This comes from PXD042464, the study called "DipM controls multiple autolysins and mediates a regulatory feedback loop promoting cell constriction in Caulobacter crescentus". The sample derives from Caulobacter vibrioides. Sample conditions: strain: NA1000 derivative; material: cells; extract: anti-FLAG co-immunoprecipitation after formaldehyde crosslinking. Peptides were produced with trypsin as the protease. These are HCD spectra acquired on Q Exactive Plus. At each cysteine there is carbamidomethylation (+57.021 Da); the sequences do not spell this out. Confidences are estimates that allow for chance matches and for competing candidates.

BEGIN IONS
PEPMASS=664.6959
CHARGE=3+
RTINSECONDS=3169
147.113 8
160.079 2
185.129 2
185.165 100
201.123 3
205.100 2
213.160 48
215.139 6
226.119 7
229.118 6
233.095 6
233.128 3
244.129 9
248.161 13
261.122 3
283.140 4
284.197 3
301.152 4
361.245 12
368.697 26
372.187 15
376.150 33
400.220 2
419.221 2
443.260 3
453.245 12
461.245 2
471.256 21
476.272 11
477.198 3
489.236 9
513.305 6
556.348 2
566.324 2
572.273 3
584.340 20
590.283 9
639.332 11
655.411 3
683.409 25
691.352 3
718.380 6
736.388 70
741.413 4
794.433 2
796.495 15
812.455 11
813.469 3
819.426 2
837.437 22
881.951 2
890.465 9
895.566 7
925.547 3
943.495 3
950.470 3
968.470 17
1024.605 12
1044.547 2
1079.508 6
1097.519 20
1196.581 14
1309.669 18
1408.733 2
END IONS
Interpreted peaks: 147.11 [y1+]; 185.13 [internal LA]; 185.17 [a2+]; 201.12 [internal VE-CO]; 205.10 [internal MT-CO]; 213.16 [b2+]; 215.14 [internal LT]; 229.12 [internal VE]; 233.10 [internal MT]; 233.13 [internal PY-CO]; 244.13 [internal DK]; 248.16 [y2+]; 261.12 [internal PY]; 284.20 [b3+]; 301.15 [internal GDK]; 361.25 [y3+]; 368.70 [y6++]; 372.19 [internal AGDK]; 376.15 [internal PYD]; 400.22 [internal GDKV]; 419.22 [y7++]; 476.27 [y4+]; 477.20 [internal TPYD]; 489.24 [internal PYDL]; 556.35 [a6+]; 566.32 [b6-H2O+]; 584.34 [b6+]; 590.28 [y10-NH3++]; 639.33 [y5+]; 655.41 [a7+]; 683.41 [b7+]; 718.38 [y6-H2O+]; 736.39 [y6+]; 796.50 [b8+]; 819.43 [y7-H2O+]; 837.44 [y7+]; 881.95 [y16-NH3++]; 890.47 [y16++]; 895.57 [b9+]; 950.47 [y8-H2O+]; 968.47 [y8+]; 1024.61 [b10+]; 1079.51 [y9-H2O+]; 1097.52 [y9+]; 1196.58 [y10+]; 1309.67 [y11+]; 1408.73 [y12+]
Hits:
1) VLAGDKVLVEMTPYDLTK [99%]
Modified residues: none | Elemental formula: C90H150N20O28S | Calculated mass: 1991.0649 Da | Error: +0.5 ppm | Share of listed intensity explained: 87% | Bond coverage: 14 of 17 | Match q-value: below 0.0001 | Protein match: Translation initiation factor IF-1 (infA, Q9A5V4) | Protein's organism: Caulobacter vibrioides | Stretches of unproven order: V1-L2, G4-K6